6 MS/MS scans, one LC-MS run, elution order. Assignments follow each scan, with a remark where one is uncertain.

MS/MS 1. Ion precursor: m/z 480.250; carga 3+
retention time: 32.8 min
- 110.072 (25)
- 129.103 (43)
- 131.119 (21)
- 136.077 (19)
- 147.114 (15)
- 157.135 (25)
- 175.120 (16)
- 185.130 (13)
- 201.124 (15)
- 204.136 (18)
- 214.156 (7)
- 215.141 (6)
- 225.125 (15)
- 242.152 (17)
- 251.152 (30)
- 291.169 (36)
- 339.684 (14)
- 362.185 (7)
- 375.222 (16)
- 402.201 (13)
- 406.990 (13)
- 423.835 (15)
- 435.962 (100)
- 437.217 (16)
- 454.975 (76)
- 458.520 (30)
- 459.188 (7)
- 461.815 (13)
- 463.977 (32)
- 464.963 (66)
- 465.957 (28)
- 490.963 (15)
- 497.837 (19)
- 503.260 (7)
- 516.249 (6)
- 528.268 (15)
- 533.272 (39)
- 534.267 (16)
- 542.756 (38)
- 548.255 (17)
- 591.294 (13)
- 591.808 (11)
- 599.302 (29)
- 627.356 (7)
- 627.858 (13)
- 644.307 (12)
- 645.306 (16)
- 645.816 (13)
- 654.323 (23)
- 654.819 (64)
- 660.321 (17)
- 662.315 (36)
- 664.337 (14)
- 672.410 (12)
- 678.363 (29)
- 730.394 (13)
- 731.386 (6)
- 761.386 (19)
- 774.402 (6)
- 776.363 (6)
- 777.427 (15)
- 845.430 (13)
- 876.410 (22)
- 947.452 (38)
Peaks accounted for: y1 +K (147.114); y2 +G (204.136); y3 +S (291.169); y5 +NQ (533.272); y6 +E (662.315); y7 +V (761.386); y8 +D (876.410); y9 +A (947.452); y10(2+) +H (542.756); y11(2+) +L (599.302); b2 +LQ (242.152); b6 (678.363); b6(2+) (339.684); b7 +V (777.427); y1-18 (129.103); y4-17 (402.201); y5-17 (516.249); y6-18 (644.307); y12-18(2+) (654.323); y12-17(2+) (654.819); b2-17 (225.125); a2 (214.156); int LHAD (437.217); int ENQS (459.188); imm(H) (110.072)
Leading candidate: LQLHADVENQSGK [confident]

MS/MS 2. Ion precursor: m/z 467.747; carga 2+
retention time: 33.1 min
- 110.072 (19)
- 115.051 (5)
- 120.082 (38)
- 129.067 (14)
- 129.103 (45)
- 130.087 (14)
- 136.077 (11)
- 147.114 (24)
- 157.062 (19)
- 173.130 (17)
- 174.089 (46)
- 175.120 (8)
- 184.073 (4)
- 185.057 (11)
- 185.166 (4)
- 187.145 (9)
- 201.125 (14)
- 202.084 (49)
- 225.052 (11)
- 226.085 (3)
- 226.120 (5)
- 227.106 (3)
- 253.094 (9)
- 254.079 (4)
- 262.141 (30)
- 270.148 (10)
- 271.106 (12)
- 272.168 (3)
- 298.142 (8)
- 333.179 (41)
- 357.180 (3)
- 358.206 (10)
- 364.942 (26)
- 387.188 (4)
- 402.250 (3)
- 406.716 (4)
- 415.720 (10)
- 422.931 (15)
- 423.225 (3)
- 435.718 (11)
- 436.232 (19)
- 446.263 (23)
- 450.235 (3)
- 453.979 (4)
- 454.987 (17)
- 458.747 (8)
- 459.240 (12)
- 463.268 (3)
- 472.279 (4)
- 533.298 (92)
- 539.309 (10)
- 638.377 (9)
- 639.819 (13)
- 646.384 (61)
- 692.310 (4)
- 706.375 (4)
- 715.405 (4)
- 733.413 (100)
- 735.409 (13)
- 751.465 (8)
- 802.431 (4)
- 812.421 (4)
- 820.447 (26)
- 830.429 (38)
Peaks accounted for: y1 +K (147.114); y2 +D (262.141); y3 +A (333.179); y4 +L (446.263); y5 +S (533.298); y6 +L (646.384); y7 +S (733.413); y8 +S (820.447); b2 +NS (202.084); y1-18 (129.103); y1-17 (130.087); y7-18 (715.405); y7-18(2+) (358.206); y8-18 (802.431); b2-18 (184.073); b2-17 (185.057); b3-18 (271.106); a2 (174.089); precursor-18(2+) (458.747); precursor-17(2+) (459.240); int SL-28 (173.130); int SL (201.125); int SLAD (387.188)
Leading candidate: NSSLSLADK [confident]

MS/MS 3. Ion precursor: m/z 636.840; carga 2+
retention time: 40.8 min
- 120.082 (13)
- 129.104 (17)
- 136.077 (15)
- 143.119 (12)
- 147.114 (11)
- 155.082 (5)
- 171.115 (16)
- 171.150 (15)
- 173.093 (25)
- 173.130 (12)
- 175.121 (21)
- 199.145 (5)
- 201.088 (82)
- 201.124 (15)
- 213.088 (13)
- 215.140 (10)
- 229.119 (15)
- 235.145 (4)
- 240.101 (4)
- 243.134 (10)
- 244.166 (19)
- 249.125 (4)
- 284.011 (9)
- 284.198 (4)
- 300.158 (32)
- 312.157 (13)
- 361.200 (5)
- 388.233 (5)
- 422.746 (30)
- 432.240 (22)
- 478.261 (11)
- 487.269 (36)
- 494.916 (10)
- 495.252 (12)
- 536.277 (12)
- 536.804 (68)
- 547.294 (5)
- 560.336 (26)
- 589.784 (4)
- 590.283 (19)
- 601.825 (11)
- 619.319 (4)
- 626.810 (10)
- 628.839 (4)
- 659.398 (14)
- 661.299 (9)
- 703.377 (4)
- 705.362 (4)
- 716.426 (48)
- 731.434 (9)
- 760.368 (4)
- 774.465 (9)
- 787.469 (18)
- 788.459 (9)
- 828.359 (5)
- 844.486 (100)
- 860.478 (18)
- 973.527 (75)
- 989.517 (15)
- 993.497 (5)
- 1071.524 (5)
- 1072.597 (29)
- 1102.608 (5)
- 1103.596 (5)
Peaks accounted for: y1 +R (175.121); y2 +W (361.200); y3 +A (432.240); y4 +K (560.336); y5 +V (659.398); y6 +G (716.426); y7 +A (787.469); y8 +G (844.486); y8(2+) (422.746); y9 +E (973.527); y9(2+) (487.269); y10 +V (1072.597); y10(2+) (536.804); b2 +AE (201.088); b3 +V (300.158); y9-18(2+) (478.261); a2 (173.093); int EV-28 (201.124); int EV (229.119)
Leading candidate: AEVEGAGVKAWR [confident]

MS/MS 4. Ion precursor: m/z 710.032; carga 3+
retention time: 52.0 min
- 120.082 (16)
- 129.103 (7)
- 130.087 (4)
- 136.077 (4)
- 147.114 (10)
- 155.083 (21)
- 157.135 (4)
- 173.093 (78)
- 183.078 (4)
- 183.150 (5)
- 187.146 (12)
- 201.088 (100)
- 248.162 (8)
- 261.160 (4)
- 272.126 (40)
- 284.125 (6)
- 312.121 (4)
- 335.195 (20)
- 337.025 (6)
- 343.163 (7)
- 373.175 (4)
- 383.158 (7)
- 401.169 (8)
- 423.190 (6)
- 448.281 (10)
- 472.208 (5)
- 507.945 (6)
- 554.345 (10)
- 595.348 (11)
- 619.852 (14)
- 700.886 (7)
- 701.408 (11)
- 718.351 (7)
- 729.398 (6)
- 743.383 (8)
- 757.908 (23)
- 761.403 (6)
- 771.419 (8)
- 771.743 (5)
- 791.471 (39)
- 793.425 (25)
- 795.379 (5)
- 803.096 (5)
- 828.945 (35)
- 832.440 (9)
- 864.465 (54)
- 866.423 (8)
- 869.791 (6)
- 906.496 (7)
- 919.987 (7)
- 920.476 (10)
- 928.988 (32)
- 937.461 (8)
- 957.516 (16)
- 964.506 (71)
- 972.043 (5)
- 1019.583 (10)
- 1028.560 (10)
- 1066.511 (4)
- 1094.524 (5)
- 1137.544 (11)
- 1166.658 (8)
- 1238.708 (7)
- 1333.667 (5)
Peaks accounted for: y1 +K (147.114); y2 +T (248.162); y3 +S (335.195); y4 +L (448.281); y5 +F (595.348); y7 +PV (791.471); y8 +D (906.496); y9 +L (1019.583); y10 +F (1166.658); y12(2+) +PH (700.886); y13(2+) +G (729.398); y14(2+) +G (757.908); y15(2+) +A (793.425); y16(2+) +A (828.945); y17(2+) +A (864.465); y18(2+) +E (928.988); y19(2+) +A (964.506); b2 +AE (201.088); b3 +A (272.126); b4 +E (401.169); b5 +A (472.208); y1-18 (129.103); y1-17 (130.087); y18-18(2+) (919.987); y18-17(2+) (920.476); b2-18 (183.078); b4-18 (383.158); a2 (173.093); a4 (373.175); int GP (155.083); int FL (261.160); int AEAA (343.163); imm(F) (120.082)
Leading candidate: AEAEAAAGGPHFLDPVFLSTK [confident]

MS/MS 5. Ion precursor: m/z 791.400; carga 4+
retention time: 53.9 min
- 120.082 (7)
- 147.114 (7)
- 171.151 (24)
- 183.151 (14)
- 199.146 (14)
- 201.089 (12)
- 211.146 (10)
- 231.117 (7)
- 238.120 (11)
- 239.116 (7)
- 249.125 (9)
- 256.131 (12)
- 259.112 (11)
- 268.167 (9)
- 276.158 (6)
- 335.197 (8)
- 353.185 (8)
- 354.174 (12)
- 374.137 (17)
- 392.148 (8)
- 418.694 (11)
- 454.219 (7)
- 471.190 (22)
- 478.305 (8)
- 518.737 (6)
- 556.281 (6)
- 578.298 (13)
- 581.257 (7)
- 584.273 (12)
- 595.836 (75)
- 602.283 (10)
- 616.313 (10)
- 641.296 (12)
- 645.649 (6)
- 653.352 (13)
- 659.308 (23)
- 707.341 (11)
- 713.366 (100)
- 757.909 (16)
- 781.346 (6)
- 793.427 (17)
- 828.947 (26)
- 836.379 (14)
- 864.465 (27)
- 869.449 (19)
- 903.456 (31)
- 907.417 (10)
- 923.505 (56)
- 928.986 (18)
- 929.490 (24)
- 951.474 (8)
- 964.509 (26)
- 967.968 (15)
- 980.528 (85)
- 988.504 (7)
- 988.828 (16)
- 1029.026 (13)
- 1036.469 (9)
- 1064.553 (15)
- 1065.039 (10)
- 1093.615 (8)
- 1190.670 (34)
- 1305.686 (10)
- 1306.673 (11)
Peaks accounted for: y1 +K (147.114); y3 +ST (335.197); y14(2+) (757.909); y15(2+) +A (793.427); y16(2+) +A (828.947); y17(2+) +A (864.465); y18(2+) +E (928.986); y19(2+) +A (964.509); y20(2+) +E (1029.026); y21(2+) +A (1064.553); y26(3+) (903.456); y29(3+) +PSA (988.504); b2 +VV (199.146); a2 (171.151); int PSA-18 (238.120); int PSA (256.131); int PSAP (353.185); int PSAPPQ (578.298); int PPQEE (581.257); imm(F) (120.082); y18(2+) M+1 (929.490)
Leading candidate: VVPSAPPQEEAEAEAAAGGPHFLDPVFLSTK with an M+1 precursor [possible]; VVPSAPPQ(deam)EEAEAEAAAGGPHFLDPVFLSTK [possible]

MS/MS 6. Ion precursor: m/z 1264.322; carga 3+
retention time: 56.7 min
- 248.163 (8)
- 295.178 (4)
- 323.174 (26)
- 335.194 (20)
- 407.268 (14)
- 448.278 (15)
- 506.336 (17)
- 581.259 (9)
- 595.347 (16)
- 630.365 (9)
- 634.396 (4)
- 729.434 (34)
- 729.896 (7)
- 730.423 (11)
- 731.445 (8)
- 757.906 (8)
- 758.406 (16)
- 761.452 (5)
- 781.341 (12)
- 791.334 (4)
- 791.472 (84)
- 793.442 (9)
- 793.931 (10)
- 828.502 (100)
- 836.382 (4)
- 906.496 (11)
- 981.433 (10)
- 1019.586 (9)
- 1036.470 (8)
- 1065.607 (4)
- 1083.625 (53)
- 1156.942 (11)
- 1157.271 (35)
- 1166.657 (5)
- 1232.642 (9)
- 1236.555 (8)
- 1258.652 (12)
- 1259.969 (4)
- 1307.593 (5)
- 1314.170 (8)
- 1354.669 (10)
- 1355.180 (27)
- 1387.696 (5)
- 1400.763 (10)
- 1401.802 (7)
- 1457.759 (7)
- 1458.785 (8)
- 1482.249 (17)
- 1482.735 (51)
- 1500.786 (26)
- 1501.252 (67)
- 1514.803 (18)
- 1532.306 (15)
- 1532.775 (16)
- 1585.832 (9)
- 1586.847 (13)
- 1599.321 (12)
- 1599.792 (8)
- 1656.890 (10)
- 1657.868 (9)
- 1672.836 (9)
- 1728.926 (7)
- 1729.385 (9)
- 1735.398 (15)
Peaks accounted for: y2 +TK (248.163); y3 +S (335.194); y4 +L (448.278); y5 +F (595.347); y7 +PV (791.472); y8 +D (906.496); y9 +L (1019.586); y10 +F (1166.657); y12 +PH (1400.763); y14 +GG (1514.803); y14(2+) (757.906); y15 +A (1585.832); y16 +A (1656.890); y26(2+) (1354.669); y29(2+) +PSA (1482.249); b4 (323.174); b7 +PPL (630.365); b8 +V (729.434); b9 +V (828.502); b12 +PSA (1083.625); b12-18 (1065.607); a4 (295.178); precursor-17(3+) (1258.652); int PPLV (407.268); int PPLVV (506.336); int PPQEE (581.259); y26(2+) M+1 (1355.180); y15 M+1 (1586.847)
Leading candidate: PPGAPPLVVPSAPPQEEAEAEAAAGGPHFLDPVFLSTK [probable]

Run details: organism=Homo sapiens. MS/MS fragmentation: HCD.